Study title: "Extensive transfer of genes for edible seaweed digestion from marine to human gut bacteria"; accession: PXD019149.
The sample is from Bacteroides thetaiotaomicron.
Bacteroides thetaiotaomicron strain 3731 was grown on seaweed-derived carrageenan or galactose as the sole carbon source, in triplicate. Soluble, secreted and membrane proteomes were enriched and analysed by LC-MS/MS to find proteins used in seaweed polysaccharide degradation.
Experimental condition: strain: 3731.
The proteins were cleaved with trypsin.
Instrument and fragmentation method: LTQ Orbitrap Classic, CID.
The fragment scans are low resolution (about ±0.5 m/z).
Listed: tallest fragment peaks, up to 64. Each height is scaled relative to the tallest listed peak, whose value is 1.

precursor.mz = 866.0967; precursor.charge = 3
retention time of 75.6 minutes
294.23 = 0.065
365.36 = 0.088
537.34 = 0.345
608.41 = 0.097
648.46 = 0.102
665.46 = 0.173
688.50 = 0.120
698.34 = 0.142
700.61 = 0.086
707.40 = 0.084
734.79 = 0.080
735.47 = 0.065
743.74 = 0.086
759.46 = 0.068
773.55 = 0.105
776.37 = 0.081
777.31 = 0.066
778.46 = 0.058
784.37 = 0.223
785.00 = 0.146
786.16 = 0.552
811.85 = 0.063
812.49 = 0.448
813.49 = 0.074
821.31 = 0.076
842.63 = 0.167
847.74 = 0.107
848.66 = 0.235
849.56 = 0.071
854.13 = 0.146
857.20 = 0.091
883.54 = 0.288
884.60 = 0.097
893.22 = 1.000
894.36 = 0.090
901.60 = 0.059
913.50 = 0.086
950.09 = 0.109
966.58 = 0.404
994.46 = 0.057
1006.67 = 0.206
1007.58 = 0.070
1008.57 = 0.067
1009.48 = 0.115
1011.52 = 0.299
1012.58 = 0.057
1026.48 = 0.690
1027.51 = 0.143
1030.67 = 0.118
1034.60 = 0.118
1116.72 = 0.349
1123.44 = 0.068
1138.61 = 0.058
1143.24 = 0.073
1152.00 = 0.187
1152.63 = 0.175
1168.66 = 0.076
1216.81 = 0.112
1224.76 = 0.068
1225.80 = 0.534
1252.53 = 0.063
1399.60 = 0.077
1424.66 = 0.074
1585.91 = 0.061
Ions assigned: 294.23 (y2), 365.36 (y3), 537.34 (y5), 648.46 (y6-17), 665.46 (y6), 698.34 (b6), 700.61 (b12^2), 743.74 (b13^2), 784.37 (b14-18^2), 786.16 (y14^2), 812.49 (y7), 813.49 (y7 M+1), 842.63 (y15^2), 848.66 (b15-18^2), 883.54 (y8), 884.60 (y8 M+1), 893.22 (b16^2), 913.50 (b8), 950.09 (y17^2), 966.58 (b17^2), 994.46 (y9-17), 1009.48 (b9-17), 1011.52 (y9), 1012.58 (y9 M+1), 1026.48 (b9), 1027.51 (b9 M+1), 1030.67 (b18^2), 1116.72 (b20^2), 1123.44 (b10), 1143.24 (b21-18^2), 1152.00 (b21^2), 1168.66 (y21^2), 1216.81 (b22-18^2), 1225.80 (b22^2), 1252.53 (b11), 1399.60 (b12), 1585.91 (b14)
Suggested sequence: MEPILNSQLPEFSVQAFQN(+0.98)GAFK (95%)
Modified residues: deamidation on N19
Formula: C118H178N28O36S
Theoretical neutral mass: 2595.2679 Da
From protein: Alkyl hydroperoxide reductase C (BT_2812, Q8A3Z2)
Measured neutral mass: 2595.268 Da